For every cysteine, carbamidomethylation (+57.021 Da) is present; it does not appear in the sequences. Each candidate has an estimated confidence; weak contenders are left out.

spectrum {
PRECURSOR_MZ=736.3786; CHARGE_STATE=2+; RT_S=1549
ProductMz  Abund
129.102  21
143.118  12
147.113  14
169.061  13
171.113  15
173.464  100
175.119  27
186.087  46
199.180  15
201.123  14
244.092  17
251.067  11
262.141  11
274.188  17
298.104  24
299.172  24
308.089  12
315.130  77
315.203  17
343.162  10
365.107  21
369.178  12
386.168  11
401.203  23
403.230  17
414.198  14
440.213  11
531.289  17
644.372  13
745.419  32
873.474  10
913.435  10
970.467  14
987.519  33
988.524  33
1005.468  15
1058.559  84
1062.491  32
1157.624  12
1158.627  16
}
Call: ANEVANQTLQEVR 99%
Calculated monoisotopic mass: 1470.7427 Da
Precursor error: -0.0 ppm
Intensity explained: 58%
Labelled peaks: 143.118 -> internal VA-CO | 169.061 -> b2-NH3 | 171.113 -> internal VA | 175.119 -> y1 | 186.087 -> b2 | 244.092 -> internal NE | 274.188 -> y2 | 298.104 -> b3-NH3 | 315.130 -> b3 | 343.162 -> internal NEV | 403.230 -> y3 | 414.198 -> b4 | 531.289 -> y4 | 644.372 -> y5 | 745.419 -> y6 | 873.474 -> y7 | 987.519 -> y8 | 988.524 -> y8+i | 1058.559 -> y9 | 1157.624 -> y10 | 1158.627 -> y10+i

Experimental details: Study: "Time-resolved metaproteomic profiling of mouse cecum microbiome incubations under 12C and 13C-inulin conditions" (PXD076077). The proteins had been digested by trypsin. Fragmentation by HCD; spectra measured on Orbitrap Fusion.